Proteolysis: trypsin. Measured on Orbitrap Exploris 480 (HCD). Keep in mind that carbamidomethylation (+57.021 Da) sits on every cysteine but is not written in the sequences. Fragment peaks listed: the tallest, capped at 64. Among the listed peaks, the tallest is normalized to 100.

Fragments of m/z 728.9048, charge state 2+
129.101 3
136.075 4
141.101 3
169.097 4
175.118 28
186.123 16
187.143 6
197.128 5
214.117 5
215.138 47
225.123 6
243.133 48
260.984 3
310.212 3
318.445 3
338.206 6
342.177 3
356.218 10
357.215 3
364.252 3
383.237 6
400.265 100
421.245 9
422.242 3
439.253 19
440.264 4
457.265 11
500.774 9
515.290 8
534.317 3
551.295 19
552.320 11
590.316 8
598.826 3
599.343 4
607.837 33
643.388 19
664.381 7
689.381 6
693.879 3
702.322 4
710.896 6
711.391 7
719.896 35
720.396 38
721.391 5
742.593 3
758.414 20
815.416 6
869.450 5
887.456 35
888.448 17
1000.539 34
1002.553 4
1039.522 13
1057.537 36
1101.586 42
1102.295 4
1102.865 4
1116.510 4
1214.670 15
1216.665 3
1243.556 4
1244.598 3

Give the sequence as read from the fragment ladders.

The precursor is at m/z 728.9048, its charge is 2+, and its neutral mass is 1455.795 Da.

y ions read from the C-terminal end; the starting point is water plus a proton (19.018):
y1 175.118: +156.100 = R
y3 400.265: +225.147 = a gap that may be K + P (this step gives no order)
y4 515.290: +115.025 = D
y5 643.388: +128.098 = K
y6 758.414: +115.026 = D
y7 887.456: +129.042 = E
y8 1000.539: +113.083 = L/I
y9 1101.586: +101.047 = T
y10 1214.670: +113.084 = L/I
Beyond the last y ion, up to the whole peptide (MH+): 242.13 = a gap that may be E + L/I, or K + N (this step gives no order)

Start at 1.007 (a proton) and follow the b series from the N-terminus:
b2 243.133: +242.126 = a gap that may be E + L/I, or K + N (this step gives no order)
b3 356.218: +113.085 = L/I
b4 457.265: +101.047 = T
b? 1057.537: +600.272 = an unassigned stretch
Step from the last b ion to MH+ less water: 381.25 = an unassigned stretch

Sequence with mass gaps: <gap 242.126>LTLEDKD<gap 225.147>R. Read L as L or I.

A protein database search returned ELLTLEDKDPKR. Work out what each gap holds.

242.126 Da is EL, whose residues add up to 242.127.
225.147 Da is PK, whose residues add up to 225.148.
Whole peptide: calculated 1455.793 Da, measured 1455.795.

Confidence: firm
Peak annotations:
175.12  y1+
215.14  a2+
225.12  b2-H2O+
243.13  b2+
338.21  b3-H2O+
356.22  b3+
383.24  y3-NH3+
400.27  y3+
439.25  b4-H2O+
457.27  b4+
500.77  y8++
515.29  y4+
551.30  y9++
607.84  y10++
643.39  y5+
664.38  y11++
719.90  precursor-H2O++
720.40  precursor-NH3++
758.41  y6+
869.45  y7-H2O+
887.46  y7+
1000.54  y8+
1039.52  b9-H2O+
1057.54  b9+
1101.59  y9+
1214.67  y10+